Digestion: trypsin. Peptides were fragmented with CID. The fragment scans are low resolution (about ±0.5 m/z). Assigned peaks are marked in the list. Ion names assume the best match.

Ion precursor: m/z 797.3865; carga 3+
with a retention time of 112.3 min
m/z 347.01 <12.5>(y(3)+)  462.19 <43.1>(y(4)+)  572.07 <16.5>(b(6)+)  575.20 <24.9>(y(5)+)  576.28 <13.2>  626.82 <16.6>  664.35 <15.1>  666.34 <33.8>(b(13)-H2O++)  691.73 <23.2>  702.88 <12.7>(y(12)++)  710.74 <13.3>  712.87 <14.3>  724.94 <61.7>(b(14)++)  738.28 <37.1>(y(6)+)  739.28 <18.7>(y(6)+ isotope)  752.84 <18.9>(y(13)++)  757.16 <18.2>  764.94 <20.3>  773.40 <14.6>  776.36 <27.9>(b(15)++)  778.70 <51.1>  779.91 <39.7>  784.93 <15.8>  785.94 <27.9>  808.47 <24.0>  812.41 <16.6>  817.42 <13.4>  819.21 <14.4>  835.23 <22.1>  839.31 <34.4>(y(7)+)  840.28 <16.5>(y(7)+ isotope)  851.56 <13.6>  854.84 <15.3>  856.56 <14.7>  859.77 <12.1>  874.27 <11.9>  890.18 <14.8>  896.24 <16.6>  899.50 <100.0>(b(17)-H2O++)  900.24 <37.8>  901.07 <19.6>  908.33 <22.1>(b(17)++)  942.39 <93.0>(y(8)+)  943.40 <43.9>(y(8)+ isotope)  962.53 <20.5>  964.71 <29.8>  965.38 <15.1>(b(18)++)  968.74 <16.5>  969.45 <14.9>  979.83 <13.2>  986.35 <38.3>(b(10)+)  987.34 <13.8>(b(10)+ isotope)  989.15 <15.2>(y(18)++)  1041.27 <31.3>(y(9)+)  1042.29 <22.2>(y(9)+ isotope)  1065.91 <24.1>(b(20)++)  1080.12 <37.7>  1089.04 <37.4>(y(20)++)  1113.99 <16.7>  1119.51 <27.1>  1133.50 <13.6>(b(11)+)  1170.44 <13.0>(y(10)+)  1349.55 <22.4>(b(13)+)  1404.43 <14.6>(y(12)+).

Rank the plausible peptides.
VNAEGTVDTVFSEVCTYLDSLK
Est. probability: 0.99